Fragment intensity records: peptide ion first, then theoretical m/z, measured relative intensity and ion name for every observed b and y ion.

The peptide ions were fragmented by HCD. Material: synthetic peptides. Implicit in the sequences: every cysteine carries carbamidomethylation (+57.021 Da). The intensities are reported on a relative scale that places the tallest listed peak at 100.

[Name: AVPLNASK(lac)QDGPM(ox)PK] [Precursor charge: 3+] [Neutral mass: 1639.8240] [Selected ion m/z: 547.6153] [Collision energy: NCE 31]
m/z | INTENSITY [%] | assignment
---: | ---: | ---:
147.1128 | 21 | y1
171.1128 | 7 | b2
244.1656 | 17 | y2
244.6305 | 1 | y4^2
268.1656 | 3 | b3
394.6840 | 1 | y7^2
488.2537 | 6 | y4
495.2926 | 2 | b5
538.2581 | 1 | y9^2
545.2752 | 16 | y5
548.7853 | 100 | b10^2
573.7766 | 1 | y10^2
625.8224 | 1 | b12^2
660.3021 | 8 | y6
687.3401 | 1 | y12^2
735.8665 | 5 | y13^2
788.3607 | 7 | y7
981.5364 | 1 | b9
988.4768 | 3 | y8
1075.5088 | 2 | y9
1260.5889 | 2 | y11
$$$$

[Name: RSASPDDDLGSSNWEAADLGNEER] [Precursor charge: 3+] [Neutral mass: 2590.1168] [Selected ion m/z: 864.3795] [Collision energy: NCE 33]
m/z | INTENSITY [%] | assignment
---: | ---: | ---:
158.0924 | 4 | b3^2
175.1190 | 31 | y1
244.1404 | 6 | b2
304.1616 | 23 | y2
315.1775 | 10 | b3
402.2096 | 25 | b4
507.7280 | 7 | b10^2
547.2471 | 11 | y4
604.2686 | 65 | y5
614.2892 | 24 | b6
717.3526 | 91 | y6
729.3162 | 25 | b7
744.8211 | 18 | b14^2
809.3424 | 7 | b15^2
832.3795 | 52 | y7
844.3431 | 99 | b8
903.4166 | 72 | y8
957.4272 | 41 | b9
974.4537 | 100 | y9
1014.4487 | 29 | b10
1101.4807 | 21 | b11
1103.4963 | 69 | y10
1188.5127 | 18 | b12
1289.5757 | 23 | y11
1302.5557 | 50 | b13
1488.6350 | 13 | b14
1490.6506 | 8 | y13
$$$$

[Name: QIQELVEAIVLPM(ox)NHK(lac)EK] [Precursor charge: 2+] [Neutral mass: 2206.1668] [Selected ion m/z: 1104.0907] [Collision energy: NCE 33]
m/z | INTENSITY [%] | assignment
---: | ---: | ---:
147.1128 | 9 | y1
242.1499 | 35 | b2
370.2085 | 16 | b3
476.2715 | 14 | y3
499.2511 | 43 | b4
612.3351 | 26 | b5
613.3304 | 26 | y4
711.4036 | 11 | b6
727.3734 | 16 | y5
911.4833 | 21 | b8
971.4615 | 100 | y7
1024.5674 | 8 | b9
1084.5455 | 38 | y8
1183.6140 | 31 | y9
1296.6980 | 20 | y10
1367.7351 | 25 | y11
1496.7777 | 24 | y12
1595.8462 | 20 | y13
1837.9728 | 9 | y15
$$$$

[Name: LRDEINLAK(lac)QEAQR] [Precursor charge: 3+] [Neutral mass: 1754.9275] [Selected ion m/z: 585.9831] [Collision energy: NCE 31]
m/z | INTENSITY [%] | assignment
---: | ---: | ---:
175.1190 | 35 | y1
252.1323 | 2 | y4^2
257.6346 | 1 | b4^2
270.1924 | 2 | b2
303.1775 | 12 | y2
316.1616 | 3 | y5^2
371.1981 | 16 | b6^2
374.2146 | 33 | y3
385.2194 | 8 | b3
416.2196 | 15 | y6^2
427.7402 | 9 | b7^2
451.7382 | 3 | y7^2
463.2587 | 2 | b8^2
503.2572 | 55 | y4
508.2802 | 3 | y8^2
514.2620 | 17 | b4
563.3168 | 1 | b9^2
565.3016 | 1 | y9^2
627.3461 | 20 | b5
631.3158 | 100 | y5
691.8674 | 3 | b11^2
741.3890 | 89 | b6
821.9290 | 1 | y13^2
831.4319 | 99 | y6
854.4730 | 28 | b7
902.4690 | 40 | y7
925.5101 | 48 | b8
1015.5531 | 3 | y8
1125.6262 | 9 | b9
1129.5961 | 1 | y9
1253.6848 | 1 | b10
1382.7274 | 1 | b11
1453.7645 | 1 | b12
$$$$

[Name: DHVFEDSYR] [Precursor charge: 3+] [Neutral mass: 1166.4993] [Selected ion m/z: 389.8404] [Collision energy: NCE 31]
m/z | INTENSITY [%] | assignment
---: | ---: | ---:
127.0502 | 1 | b2^2
169.5948 | 1 | y2^2
175.1190 | 43 | y1
213.1108 | 7 | y3^2
253.0931 | 84 | b2
270.6243 | 1 | y4^2
314.6399 | 1 | b5^2
338.1823 | 41 | y2
352.1616 | 100 | b3
425.2143 | 49 | y3
499.2299 | 37 | b4
540.2413 | 55 | y4
628.2725 | 19 | b5
669.2839 | 5 | y5
743.2995 | 7 | b6
816.3522 | 1 | y6
830.3315 | 1 | b7
$$$$

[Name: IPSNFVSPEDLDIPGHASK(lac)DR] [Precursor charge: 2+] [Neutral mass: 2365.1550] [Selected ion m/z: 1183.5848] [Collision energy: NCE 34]
m/z | INTENSITY [%] | assignment
---: | ---: | ---:
175.1190 | 15 | y1
211.1441 | 5 | b2
298.1761 | 4 | b3
412.2191 | 8 | b4
559.2875 | 16 | b5
577.2940 | 9 | y4
648.3311 | 15 | y5
658.3559 | 11 | b6
745.3879 | 6 | b7
785.3900 | 5 | y6
811.3945 | 3 | y14^2
842.4115 | 6 | y7
854.9105 | 3 | y15^2
939.4643 | 100 | y8
1052.5483 | 51 | y9
1086.5103 | 3 | b10
1127.0427 | 4 | y20^2
1167.5753 | 15 | y10
1280.6593 | 22 | y11
1314.6212 | 7 | b12
1395.6863 | 8 | y12
1524.7289 | 3 | y13
1524.7581 | 3 | b14
1621.7816 | 53 | y14
1708.8137 | 41 | y15
1807.8821 | 11 | y16
1954.9504 | 3 | y17
$$$$

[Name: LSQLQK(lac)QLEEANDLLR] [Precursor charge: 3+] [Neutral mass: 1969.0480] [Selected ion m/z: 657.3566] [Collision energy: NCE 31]
m/z | INTENSITY [%] | assignment
---: | ---: | ---:
175.1190 | 88 | y1
201.1234 | 4 | b2
288.2030 | 22 | y2
329.1819 | 46 | b3
385.7240 | 16 | b6^2
401.2871 | 26 | y3
442.2660 | 9 | b4
506.2953 | 7 | b8^2
516.3140 | 17 | y4
570.3246 | 26 | b5
630.3569 | 32 | y5
635.3379 | 3 | b10^2
701.3940 | 28 | y6
764.9019 | 22 | y12^2
770.4407 | 13 | b6
830.4366 | 51 | y7
898.4993 | 8 | b7
959.4792 | 100 | y8
1011.5833 | 10 | b8
1072.5634 | 38 | y9
$$$$